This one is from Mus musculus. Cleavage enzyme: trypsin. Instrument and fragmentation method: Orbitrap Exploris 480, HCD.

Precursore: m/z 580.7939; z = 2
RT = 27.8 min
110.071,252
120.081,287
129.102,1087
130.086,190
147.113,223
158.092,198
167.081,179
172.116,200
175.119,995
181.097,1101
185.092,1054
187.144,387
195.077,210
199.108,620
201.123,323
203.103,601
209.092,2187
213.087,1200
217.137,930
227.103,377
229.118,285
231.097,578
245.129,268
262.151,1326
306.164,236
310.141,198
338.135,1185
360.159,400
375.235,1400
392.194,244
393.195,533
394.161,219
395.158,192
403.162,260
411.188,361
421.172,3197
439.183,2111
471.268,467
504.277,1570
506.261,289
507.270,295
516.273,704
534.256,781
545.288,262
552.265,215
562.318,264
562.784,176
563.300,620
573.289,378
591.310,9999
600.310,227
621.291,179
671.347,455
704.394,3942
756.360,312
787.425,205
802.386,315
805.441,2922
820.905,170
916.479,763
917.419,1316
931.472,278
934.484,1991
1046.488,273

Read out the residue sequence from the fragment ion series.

For precursor m/z 580.7939 and charge 2+: neutral mass 1159.573 Da.

Reading the y ions from the C-terminus, with water plus a proton (19.018) as the start:
y1 175.119: +156.101 = R
y2 262.151: +87.032 = S
y3 375.235: +113.084 = L/I
y4 504.277: +129.042 = E
y5 591.310: +87.033 = S
y6 704.394: +113.084 = L/I
y7 805.441: +101.047 = T
y8 934.484: +129.043 = E
The last y ion falls 226.10 short of MH+, which corresponds to maybe E + P; order not shown

That gives [226.10 Da]ETLSELSR; these steps do not settle the rest. L stands for leucine or isoleucine, which have the same mass.

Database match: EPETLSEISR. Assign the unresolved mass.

Gap 226.10 -> EP (226.095)
The peptide's calculated mass is 1159.572 Da.

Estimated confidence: almost certain
Assignments: 158.09 (y1-NH3) | 175.12 (y1) | 199.11 (a2) | 201.12 (int LS) | 203.10 (int ET-CO) | 209.09 (b2-H2O) | 213.09 (int ET-H2O) | 227.10 (b2) | 231.10 (int ET) | 262.15 (y2) | 338.14 (b3-H2O) | 375.24 (y3) | 439.18 (b4-H2O) | 504.28 (y4) | 507.27 (y9-H2O^2) | 516.27 (y9^2) | 552.27 (b5-H2O) | 591.31 (y5) | 704.39 (y6) | 787.43 (y7-H2O) | 805.44 (y7) | 916.48 (y8-H2O) | 934.48 (y8)